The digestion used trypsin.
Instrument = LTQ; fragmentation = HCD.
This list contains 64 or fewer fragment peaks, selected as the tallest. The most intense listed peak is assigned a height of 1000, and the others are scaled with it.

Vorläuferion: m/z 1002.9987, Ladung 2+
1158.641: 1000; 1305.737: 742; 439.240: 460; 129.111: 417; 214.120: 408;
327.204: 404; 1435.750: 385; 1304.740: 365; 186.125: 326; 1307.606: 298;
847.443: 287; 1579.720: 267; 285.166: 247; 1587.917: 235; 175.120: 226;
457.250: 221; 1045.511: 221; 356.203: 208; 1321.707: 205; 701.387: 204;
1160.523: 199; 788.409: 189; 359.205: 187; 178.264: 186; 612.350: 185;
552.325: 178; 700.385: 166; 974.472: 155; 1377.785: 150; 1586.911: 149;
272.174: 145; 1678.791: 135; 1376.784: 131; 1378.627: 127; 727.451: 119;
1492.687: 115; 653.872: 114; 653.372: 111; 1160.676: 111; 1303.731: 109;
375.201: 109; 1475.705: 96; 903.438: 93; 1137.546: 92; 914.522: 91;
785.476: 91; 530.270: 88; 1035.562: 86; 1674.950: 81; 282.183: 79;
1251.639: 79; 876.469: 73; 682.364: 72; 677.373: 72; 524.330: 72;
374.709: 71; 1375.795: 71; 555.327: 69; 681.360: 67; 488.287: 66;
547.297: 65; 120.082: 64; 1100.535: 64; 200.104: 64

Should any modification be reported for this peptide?
No, there is none to report.

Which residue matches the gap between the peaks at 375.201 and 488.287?
Between the peaks lies a gap of 113.086, matching leucine or isoleucine (L/I), for which the residue mass is 113.084.

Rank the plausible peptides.
NVIVSNAFDAADNWIAER
Estimated probability: 99%

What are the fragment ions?
mz,ion
214.120,b2+
327.204,b3+
186.125,a2+
1307.606,y11+
1579.720,y14+
175.120,y1+
1045.511,y9+
788.409,y6+
974.472,y8+
1678.791,y15+
1492.687,y13+
375.201,y3+
903.438,y7+
681.360,b7-NH3+
488.287,y4+
120.082,Imm-F

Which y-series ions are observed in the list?
y1, y3, y4, y6, y7, y8, y9, y11, y13, y14 and y15.

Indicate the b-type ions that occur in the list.
b2 and b3.

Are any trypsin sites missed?
Missed cleavages: none.

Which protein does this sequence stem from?
UPF0178 protein RHE_CH02229 (RHE_CH02229, Q2K827), residues 44 to 61.